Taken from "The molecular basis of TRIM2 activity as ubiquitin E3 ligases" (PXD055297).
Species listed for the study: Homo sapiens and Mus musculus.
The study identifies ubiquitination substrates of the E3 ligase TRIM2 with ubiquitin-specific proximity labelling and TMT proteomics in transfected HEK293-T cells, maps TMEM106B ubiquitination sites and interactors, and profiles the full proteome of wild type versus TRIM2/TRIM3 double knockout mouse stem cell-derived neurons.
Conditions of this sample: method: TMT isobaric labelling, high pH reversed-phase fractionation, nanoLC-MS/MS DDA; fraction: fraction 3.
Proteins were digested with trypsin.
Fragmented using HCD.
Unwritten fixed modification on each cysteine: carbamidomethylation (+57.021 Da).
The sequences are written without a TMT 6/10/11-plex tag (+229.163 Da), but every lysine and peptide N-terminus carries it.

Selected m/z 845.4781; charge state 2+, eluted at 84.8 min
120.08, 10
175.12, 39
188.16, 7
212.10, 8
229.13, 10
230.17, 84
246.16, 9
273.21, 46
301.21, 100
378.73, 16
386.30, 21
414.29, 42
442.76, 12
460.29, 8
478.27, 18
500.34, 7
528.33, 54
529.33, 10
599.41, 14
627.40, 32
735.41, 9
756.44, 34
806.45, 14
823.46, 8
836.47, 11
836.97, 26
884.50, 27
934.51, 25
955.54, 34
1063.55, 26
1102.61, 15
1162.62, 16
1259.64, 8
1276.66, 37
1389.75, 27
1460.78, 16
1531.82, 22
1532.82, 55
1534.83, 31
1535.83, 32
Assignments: 175.12 y1 | 246.16 y2 | 460.29 y4 | 735.41 y6 | 806.45 y7 | 934.51 y8 | 1063.55 y9 | 1162.62 y10 | 1276.66 y11 | 1389.75 y12 | 301.21 b1 | 414.29 b2 | 528.33 b3 | 627.40 b4 | 756.44 b5 | 884.50 b6 | 955.54 b7 | 1102.61 b8 | 229.13 y2-NH3 | 1259.64 y11-NH3 | 273.21 a1 | 386.30 a2 | 500.34 a3 | 599.41 a4 | 836.47 p-H2O++ | 836.97 p-NH3++ | 120.08 immonium F | 230.17 tag ion
Suggested sequence: AINVEQAFQTIAR, 0.99
Formula: C72[13C]4H125N20[15N]O22; Precursor error: +0.2 ppm; Bonds covered: 11 of 12; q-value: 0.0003; From protein: Ras-related protein Rab-7a (RAB7A, P51149); Protein's organism: Homo sapiens; Observed mass: 1688.942 Da; Peptide ends: one end was not made by the enzyme